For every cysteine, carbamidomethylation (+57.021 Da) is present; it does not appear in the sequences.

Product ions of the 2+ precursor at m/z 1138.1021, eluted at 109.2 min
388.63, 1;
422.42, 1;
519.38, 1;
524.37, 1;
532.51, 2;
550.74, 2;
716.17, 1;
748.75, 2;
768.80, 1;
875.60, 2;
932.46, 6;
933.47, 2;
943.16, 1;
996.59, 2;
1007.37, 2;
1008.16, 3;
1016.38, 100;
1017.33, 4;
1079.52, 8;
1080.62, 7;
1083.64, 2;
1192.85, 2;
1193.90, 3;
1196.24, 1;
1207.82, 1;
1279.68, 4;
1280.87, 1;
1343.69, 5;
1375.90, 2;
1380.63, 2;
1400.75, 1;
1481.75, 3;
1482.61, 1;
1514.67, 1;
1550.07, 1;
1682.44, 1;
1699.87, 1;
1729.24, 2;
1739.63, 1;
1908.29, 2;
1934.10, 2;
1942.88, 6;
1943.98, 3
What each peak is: y6 = 875.60, y7 +G = 932.46, y8 +F = 1079.52, y9 +L = 1192.85, y10 +S = 1279.68, y12 +TT = 1481.75, y17++ = 1016.38, b9 = 996.59, b10 +S = 1083.64, b12 +LF = 1343.69, b13 +G = 1400.75, b17 = 1942.88, y7 M+1 = 933.47, y8 M+1 = 1080.62, y10 M+1 = 1280.87, y12 M+1 = 1482.61, b17 M+1 = 1943.98
Ranked matches:
- MLPPILETTSLFGNELWWK | secure, 99%
Modified residues: none
Chemical formula: C109H163N23O28S
Theoretical neutral mass: 2274.1759 Da
Matched intensity: 78%
Bonds covered: 8 of 18
Precursor neutral mass: 2274.190 Da

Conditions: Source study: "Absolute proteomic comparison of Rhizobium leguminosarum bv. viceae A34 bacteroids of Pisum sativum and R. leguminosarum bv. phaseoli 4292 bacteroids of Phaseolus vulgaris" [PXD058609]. Bacteroid proteomes of near isogenic Rhizobium leguminosarum strains were compared between pea nodules (bv. viciae A34) and common bean nodules (bv. phaseoli 4292). Absolute protein abundance was measured with a Hi3 spike-in standard, using three biological replicates each run three times. Sample conditions: material: root nodule bacteroids. Proteins were cut into peptides with trypsin. Mass spectrometer LTQ Orbitrap, fragmentation CID. Fragment masses are of low resolution, good to about 0.5 m/z.